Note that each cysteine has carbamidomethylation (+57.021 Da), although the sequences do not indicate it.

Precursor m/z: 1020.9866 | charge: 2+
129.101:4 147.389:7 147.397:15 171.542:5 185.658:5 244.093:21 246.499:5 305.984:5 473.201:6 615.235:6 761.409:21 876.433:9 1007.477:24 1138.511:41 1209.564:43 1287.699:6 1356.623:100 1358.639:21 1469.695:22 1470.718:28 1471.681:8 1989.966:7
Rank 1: VTQDQLFAMMDMVNNKR
Match confidence: 90%
Other possibilities: n/a
Intensity explained: 70%
Bond coverage: 7 of 16
Protein's organism: Trichoplusia ni
Measured neutral mass: 2039.959 Da
Stretches of unproven order: V1-Q5, M12-R17
Peak assignments:
  244.093 int(QD)
  473.201 int(TQDQ)
  761.409 y6
  876.433 y7
  1007.477 y8
  1138.511 y9
  1209.564 y10
  1356.623 y11
  1469.695 y12

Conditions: Species in the dataset: Spodoptera frugiperda and Trichoplusia ni. Sample details: strain: High Five; material: cells; extract: tryptic peptides, high pH reversed-phase prefractionated; method: MaxQuant Andromeda peak list, HCD FTMS. Proteins were cut into peptides with trypsin. Peaks come from MaxQuant's processed lists, in which most multiply charged fragments are given as 1+.